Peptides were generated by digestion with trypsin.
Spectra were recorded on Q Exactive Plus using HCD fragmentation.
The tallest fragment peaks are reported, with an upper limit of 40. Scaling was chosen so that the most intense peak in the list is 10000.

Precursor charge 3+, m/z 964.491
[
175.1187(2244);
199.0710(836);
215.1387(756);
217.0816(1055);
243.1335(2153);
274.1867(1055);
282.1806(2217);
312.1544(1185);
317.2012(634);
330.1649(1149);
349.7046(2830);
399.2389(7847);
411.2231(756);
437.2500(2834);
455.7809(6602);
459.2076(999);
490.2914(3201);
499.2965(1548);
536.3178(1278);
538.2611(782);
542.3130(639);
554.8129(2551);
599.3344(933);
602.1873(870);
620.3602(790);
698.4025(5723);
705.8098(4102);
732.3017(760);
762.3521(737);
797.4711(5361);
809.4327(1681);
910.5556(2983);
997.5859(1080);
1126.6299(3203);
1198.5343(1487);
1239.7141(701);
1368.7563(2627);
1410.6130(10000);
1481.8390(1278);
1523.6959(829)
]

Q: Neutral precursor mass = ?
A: It is 2890.451 Da, since (m/z − 1.00728) × 3 gives that value.

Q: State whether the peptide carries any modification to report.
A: Yes, list a TMT 6/10/11-plex tag on the N-terminus, carbamidomethylation on C15 and carbamidomethylation on C18.

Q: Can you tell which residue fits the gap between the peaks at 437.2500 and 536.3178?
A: The gap is 99.0678, which matches valine (V), residue mass 99.0684.

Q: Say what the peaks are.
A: y1 = 175.1187, y2 = 274.1867, y3 = 437.2500, y4 = 536.3178, y6 = 809.4327, y9 = 1198.5343, y11 = 1410.6130, y11^2 = 705.8098, y12 = 1523.6959, y12^2 = 762.3521, b1 = 317.2012, b3 = 542.3130, b4 = 599.3344, b5 = 698.4025, b6 = 797.4711, b7 = 910.5556, b8 = 997.5859, b9 = 1126.6299, b10 = 1239.7141, b11 = 1368.7563, b12 = 1481.8390, internal SE-H2O = 199.0710, internal EI-CO = 215.1387, internal SE = 217.0816, internal EI = 243.1335, internal LSE-H2O = 312.1544, internal LSE = 330.1649, internal SEIE = 459.2076, internal PDC(cam)ND = 602.1873

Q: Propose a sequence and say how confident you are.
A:
1) (tmt)-SPQGVVLSEIEIPDC(cam)NDC(cam)IVYVR - 99%

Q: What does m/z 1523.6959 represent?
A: That's y12 at m/z 1523.6959, in other words the last 12 residues (IPDCNDCIVYVR), charge 1+.

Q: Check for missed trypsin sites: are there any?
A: No missed cleavages.

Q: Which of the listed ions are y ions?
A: y1, y2, y3, y4, y6, y9, y11 and y12.

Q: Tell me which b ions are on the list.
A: b1, b3, b4, b5, b6, b7, b8, b9, b10, b11 and b12.